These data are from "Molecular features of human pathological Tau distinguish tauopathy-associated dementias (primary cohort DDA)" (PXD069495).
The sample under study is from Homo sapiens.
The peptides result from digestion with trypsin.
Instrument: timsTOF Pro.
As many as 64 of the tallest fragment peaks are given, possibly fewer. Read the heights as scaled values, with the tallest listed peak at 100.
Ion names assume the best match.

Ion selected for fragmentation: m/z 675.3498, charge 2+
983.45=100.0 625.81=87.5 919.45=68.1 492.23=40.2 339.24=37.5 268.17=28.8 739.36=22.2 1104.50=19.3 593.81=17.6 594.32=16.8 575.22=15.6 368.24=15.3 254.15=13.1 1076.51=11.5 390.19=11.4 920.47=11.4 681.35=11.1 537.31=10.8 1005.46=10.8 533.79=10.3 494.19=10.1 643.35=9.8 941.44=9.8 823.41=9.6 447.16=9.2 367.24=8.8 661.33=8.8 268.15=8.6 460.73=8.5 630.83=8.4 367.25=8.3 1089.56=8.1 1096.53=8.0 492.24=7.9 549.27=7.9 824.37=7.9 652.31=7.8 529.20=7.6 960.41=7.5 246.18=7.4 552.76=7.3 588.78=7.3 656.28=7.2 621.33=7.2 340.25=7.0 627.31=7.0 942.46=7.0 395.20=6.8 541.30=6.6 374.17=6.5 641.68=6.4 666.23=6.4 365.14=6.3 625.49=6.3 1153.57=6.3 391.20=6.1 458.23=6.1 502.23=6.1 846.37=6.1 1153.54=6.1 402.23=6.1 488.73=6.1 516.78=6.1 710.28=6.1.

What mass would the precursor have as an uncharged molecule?
1348.685 Da, obtained as 2 × (m/z − 1.00728).

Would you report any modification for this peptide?
Reportable modification: yes; oxidation on M6.

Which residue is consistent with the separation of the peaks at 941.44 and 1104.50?
A residue mass of 163.06, that of tyrosine (Y), matches the observed gap of 163.06.

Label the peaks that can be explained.
m/z 246.18: y2 +VK
m/z 537.31: y4 +QY
m/z 739.36: y6 +SD
m/z 983.45: y8 +PM[Oxidation]
m/z 492.23: y8^2+
m/z 1096.53: y9 +L
m/z 1153.57: y10 +G
m/z 625.81: y11^2+ +P
m/z 254.15: b3 +VPG
m/z 367.24: b4 +L
m/z 941.44: b9
m/z 1104.50: b10 +Y
m/z 919.45: y8-CH4SO
m/z 1089.56: y10-CH4SO
m/z 593.81: y11-CH4SO^2+
m/z 339.24: a4
m/z 1076.51: a10
m/z 643.35: p-CH4SO^2+
m/z 391.20: QYV internal
m/z 447.16: PM[Oxidation]SD internal
m/z 494.19: SDQY internal
m/z 575.22: PM[Oxidation]SDQ internal

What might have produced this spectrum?
VPGLPM[Oxidation]SDQYVK (confidence 99%)

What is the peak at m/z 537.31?
The ion y4 accounts for m/z 537.31: the last 4 residues (QYVK), charge 1+.

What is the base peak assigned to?
m/z 983.45 corresponds to y8, i.e. the last 8 residues (PMSDQYVK), charge 1+.

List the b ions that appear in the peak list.
b3, b4, b9 and b10.

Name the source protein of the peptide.
AP-3 complex subunit delta-1 (AP3D1, O14617), residues 715 to 726.